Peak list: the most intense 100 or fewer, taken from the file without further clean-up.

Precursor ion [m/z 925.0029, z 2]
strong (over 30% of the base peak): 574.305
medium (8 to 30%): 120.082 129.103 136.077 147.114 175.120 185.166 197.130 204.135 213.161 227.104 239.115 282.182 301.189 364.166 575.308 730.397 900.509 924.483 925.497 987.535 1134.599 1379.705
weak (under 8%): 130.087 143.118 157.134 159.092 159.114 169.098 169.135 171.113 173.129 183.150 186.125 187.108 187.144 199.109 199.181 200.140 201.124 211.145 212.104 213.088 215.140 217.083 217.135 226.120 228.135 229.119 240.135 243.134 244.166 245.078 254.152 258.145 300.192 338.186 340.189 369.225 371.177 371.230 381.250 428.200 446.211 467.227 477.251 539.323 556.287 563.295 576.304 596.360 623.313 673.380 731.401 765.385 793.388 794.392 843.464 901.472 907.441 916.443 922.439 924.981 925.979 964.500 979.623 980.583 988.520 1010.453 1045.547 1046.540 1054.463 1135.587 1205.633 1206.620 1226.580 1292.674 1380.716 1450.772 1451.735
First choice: VLSVASSAFSGIGVPLC(+57.02)GK
Est. probability: 0.99
Other candidates: n/a
Elemental formula: C82H137N21O25S
Theoretical neutral mass: 1847.9815 Da
Error: +5.3 ppm
Matched intensity: 57%
Bond coverage: 15 of 18
Observed mass: 1847.991 Da
Stretches of unproven order: V1-L2, V4-A5, G11-I12
Matched peaks:
574.305	y5
120.082	F immonium
575.308	y5+i
364.166	y3
129.103	y1-H2O
730.397	y7
282.182	b3-H2O
185.166	a2
147.114	y1
1134.599	y11
213.161	b2
204.135	y2
987.535	y10
197.130	internal VP
1379.705	y14
900.509	y9
130.087	y1-NH3
183.150	internal PL-CO
258.145	internal SVA
300.192	b3
371.177	internal PLC(+57.02)
201.124	internal LS
1205.633	y12
731.401	y7+i
1292.674	y13
169.135	internal VP-CO
1380.716	y14+i
673.380	y6
171.113	internal VA
186.125	y2-H2O
143.118	internal VA-CO
381.250	b4-H2O
988.520	b11-H2O
187.108	y2-NH3
211.145	internal PL
539.323	b6-H2O
173.129	internal LS-CO
228.135	internal GIG
240.135	internal SVA-H2O
371.230	internal LSVA
254.152	internal GVP
477.251	y4
428.200	internal PLC(+57.02)G

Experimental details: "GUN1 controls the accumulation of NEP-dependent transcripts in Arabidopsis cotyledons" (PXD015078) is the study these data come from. The biological source of the sample is Arabidopsis thaliana. Conditions of this sample: strain: Col-0; genotype: wild type; material: seedlings (cotyledons); treatment: lincomycin; time: 6 days after sowing; extract: soluble protein fraction. Enzyme used for proteolysis: trypsin. Spectra were acquired on Q Exactive.